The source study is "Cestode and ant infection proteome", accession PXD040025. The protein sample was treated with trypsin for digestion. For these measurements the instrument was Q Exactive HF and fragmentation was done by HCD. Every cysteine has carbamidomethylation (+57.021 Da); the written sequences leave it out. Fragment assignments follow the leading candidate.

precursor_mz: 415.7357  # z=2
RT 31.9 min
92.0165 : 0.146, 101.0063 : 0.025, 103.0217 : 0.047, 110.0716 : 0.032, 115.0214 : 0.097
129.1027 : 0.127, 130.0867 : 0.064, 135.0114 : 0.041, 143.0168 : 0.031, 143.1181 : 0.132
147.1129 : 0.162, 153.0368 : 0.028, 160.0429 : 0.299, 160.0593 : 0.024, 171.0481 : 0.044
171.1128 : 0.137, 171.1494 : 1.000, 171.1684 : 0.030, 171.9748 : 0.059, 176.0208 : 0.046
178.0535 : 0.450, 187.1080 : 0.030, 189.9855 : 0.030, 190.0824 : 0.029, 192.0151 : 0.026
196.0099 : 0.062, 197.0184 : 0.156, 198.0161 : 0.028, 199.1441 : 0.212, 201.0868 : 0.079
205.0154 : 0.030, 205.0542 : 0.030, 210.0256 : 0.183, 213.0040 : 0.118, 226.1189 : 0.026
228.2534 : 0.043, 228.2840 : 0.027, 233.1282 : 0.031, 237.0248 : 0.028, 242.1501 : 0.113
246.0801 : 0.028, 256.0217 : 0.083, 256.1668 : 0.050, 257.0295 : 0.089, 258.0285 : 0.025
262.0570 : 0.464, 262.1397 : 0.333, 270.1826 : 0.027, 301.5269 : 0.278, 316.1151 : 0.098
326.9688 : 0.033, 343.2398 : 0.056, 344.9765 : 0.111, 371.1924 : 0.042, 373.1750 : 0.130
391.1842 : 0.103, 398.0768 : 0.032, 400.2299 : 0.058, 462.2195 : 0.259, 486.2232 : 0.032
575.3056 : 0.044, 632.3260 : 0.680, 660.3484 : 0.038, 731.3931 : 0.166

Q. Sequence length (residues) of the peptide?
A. Number of residues: 8.

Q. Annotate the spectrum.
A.
m/z 147.1129: y1 +K
m/z 262.1397: y2 +D
m/z 391.1842: y3 +E
m/z 462.2195: y4 +A
m/z 575.3056: y5 +I
m/z 632.3260: y6 +G
m/z 731.3931: y7 +V
m/z 199.1441: b2 +VV
m/z 256.1668: b3 +G
m/z 129.1027: y1-H2O
m/z 130.0867: y1-NH3
m/z 373.1750: y3-H2O
m/z 171.1494: a2
m/z 143.1181: GI-CO internal
m/z 171.1128: GI internal
m/z 201.0868: AE internal
m/z 242.1501: GIA internal
m/z 270.1826: VGI internal
m/z 316.1151: AED internal
m/z 371.1924: GIAE internal

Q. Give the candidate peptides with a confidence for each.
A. VVGIAEDK (secure)

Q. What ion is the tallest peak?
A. m/z 171.1494 is a2: the first 2 residues (VV), charge 1+, minus CO.

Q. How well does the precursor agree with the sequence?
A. The theoretical m/z is 415.7345, which gives an error of +2.8 ppm.